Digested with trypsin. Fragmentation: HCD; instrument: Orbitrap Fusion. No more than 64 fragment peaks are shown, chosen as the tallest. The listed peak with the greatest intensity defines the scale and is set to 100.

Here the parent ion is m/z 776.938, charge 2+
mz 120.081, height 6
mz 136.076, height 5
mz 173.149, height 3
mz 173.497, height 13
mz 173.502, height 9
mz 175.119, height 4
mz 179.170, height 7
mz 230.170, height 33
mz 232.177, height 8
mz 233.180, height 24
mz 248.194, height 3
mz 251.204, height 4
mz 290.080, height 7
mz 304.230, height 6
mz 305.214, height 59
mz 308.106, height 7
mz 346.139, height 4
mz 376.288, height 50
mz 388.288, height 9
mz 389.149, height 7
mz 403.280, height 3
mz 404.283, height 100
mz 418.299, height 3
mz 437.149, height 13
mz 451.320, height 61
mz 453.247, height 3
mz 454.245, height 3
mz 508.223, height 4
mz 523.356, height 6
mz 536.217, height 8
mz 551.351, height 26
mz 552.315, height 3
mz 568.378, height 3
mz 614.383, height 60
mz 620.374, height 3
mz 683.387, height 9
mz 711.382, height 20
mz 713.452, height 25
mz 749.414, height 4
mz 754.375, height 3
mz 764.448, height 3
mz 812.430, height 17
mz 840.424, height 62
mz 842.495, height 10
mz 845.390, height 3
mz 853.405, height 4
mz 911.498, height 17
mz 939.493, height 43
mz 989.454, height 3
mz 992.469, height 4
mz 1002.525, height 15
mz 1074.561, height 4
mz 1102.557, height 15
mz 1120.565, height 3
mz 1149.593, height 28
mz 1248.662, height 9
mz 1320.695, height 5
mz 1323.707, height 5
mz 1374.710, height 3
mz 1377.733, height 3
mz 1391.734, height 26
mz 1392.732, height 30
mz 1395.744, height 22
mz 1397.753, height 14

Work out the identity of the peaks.
120.081  F immonium
136.076  Y immonium
290.080  internal C(cam)E
305.214  cleaved tag
308.106  internal FC(cam)
376.288  a1
389.149  internal C(cam)EV
404.283  b1
437.149  internal FC(cam)E
451.320  y1
523.356  a2
536.217  internal FC(cam)EV
551.351  b2
614.383  y2
683.387  a3
711.382  b3
713.452  y3
812.430  a4
840.424  b4
842.495  y4
911.498  a5
939.493  b5
1002.525  y5
1074.561  a6
1102.557  b6
1149.593  y6

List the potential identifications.
* (tmtpro)-VFC(cam)EVYK(tmtpro) 99%

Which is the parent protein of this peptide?
Gamma-aminobutyric acid type B receptor subunit 1 (Gabbr1, Q9Z0U4), residues 373 to 379.

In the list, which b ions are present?
b1, b2, b3, b4, b5 and b6.

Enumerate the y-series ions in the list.
y1, y2, y3, y4, y5 and y6.